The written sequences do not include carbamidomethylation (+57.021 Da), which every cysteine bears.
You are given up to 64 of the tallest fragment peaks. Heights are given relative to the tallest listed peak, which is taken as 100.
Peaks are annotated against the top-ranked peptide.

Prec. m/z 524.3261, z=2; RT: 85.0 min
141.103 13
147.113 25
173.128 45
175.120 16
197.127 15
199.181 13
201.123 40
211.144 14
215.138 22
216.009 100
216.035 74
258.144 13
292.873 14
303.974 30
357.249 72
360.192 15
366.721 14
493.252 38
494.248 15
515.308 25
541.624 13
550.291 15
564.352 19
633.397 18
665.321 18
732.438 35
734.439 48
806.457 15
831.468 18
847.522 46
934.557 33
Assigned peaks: y1+ 147.113, y3+ 357.249, y5+ 633.397, y6+ 734.439, y7+ 847.522, y8+ 934.557, b2+ 201.123, a2+ 173.128
Top hit: LSLTYLPIK
Confidence: 0.99
PTMs: none; Mass error: +0.1 ppm; Explained intensity: 37%; Cleavages seen: 6 of 8; Measured neutral mass: 1046.638 Da; Stretches of unproven order: Y5-L6, P7-I8

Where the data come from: In terms of species, the sample is from Bos taurus. Sample conditions: material: testes parenchyma. For digestion, trypsin was used. How were the spectra acquired? On Q Exactive, using HCD.